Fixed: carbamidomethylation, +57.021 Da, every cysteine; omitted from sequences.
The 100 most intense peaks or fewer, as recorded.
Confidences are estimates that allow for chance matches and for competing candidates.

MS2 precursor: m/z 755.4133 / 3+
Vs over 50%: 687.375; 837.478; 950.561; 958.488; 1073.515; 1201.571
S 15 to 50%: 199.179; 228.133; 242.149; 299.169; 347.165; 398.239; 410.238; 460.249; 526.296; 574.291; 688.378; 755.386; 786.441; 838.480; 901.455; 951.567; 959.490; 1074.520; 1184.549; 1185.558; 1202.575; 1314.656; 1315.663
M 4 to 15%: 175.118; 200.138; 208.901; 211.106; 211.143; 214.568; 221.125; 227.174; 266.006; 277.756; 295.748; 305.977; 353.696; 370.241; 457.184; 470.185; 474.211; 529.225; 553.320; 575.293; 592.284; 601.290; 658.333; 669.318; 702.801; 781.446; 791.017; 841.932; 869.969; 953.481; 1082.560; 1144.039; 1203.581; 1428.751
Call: VQAVQPTLILQDGDVINLGDR (confident)
Molecular formula: C98H166N28O33; Calculated mass: 2263.2172 Da; Intensity explained: 77%; Bonds covered: 15 of 20; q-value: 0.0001; Taxon: Homo sapiens; Neutral mass: 2263.218 Da
Fragment matches: 175.12 -> y1, 199.18 -> internal-LI-CO, 200.14 -> a2, 211.11 -> b2-NH3, 227.17 -> internal-LI, 228.13 -> b2, 242.15 -> internal-LQ, 299.17 -> b3, 347.17 -> y3, 370.24 -> a4, 398.24 -> b4, 460.25 -> y4, 526.30 -> b5, 574.29 -> y5, 575.29 -> y5 isotope, 592.28 -> y11-H2O++, 601.29 -> y11++, 687.38 -> y6, 688.38 -> y6 isotope, 786.44 -> y7, 837.48 -> b8, 838.48 -> b8 isotope, 869.97 -> y16++, 950.56 -> b9, 951.57 -> b9 isotope, 958.49 -> y9, 959.49 -> y9 isotope, 1073.52 -> y10, 1074.52 -> y10 isotope, 1184.55 -> y11-NH3, 1185.56 -> y11-NH3 isotope, 1201.57 -> y11, 1202.58 -> y11 isotope, 1203.58 -> y11 2nd isotope, 1314.66 -> y12, 1315.66 -> y12 isotope

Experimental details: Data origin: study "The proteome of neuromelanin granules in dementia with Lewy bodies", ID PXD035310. Organism: Homo sapiens. Digest: trypsin. The mass spectrometer used was Orbitrap Fusion Lumos, with HCD as the fragmentation method.